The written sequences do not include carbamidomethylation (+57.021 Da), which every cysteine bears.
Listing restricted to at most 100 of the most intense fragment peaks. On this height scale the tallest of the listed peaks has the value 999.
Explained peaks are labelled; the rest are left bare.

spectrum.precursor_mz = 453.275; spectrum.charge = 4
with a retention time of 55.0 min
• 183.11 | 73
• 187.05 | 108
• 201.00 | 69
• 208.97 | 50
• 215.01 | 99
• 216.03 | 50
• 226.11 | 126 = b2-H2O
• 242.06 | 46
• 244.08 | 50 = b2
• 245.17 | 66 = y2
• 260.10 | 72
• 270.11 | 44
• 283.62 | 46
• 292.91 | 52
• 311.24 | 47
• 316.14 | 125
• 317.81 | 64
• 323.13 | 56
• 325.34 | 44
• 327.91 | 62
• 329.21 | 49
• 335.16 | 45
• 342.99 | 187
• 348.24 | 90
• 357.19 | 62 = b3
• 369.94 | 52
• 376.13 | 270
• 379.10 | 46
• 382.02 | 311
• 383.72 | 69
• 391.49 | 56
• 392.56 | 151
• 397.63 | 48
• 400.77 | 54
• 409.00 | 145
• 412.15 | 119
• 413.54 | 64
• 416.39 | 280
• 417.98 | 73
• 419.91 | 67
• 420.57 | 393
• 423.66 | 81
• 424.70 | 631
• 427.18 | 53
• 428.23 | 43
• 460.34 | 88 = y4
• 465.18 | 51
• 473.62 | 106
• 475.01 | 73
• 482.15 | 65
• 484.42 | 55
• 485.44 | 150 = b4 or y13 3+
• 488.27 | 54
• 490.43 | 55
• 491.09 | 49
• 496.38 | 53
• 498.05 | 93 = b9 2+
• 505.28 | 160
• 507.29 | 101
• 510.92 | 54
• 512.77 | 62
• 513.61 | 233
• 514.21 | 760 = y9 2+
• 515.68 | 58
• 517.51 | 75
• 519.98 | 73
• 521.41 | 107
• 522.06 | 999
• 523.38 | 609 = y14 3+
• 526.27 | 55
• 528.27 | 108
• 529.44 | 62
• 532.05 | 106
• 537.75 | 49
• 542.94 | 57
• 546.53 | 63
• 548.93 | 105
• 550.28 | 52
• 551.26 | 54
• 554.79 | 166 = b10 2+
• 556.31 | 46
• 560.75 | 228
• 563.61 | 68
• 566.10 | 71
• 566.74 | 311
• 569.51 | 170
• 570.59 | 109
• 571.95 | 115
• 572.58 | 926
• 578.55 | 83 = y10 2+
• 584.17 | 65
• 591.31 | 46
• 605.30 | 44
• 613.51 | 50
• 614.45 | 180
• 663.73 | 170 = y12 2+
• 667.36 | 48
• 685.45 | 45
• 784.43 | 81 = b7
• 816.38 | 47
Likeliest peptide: DKLKVAEPINNKSKLL (prob. 99%)
Molecular formula: C81H144N22O24 | Calculated monoisotopic mass: 1809.0724 Da | Share of listed intensity explained: 20% | Bonds covered: 9 of 15 | Protein match: Glutamate synthase [NADH] (glt1, Q9C102) | Location: 1256-1271 | Organism: Schizosaccharomyces pombe | Order not fixed by the main ion series: D1-K2, V5-A6, P8-I9, N11-K12, S13-K14

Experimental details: Derived from Schizosaccharomyces pombe OY26. Cleaved with Asp-N. The mass spectrometer used was LTQ Orbitrap Elite, with CID as the fragmentation method. Fragment masses are of low resolution, good to about 0.5 m/z.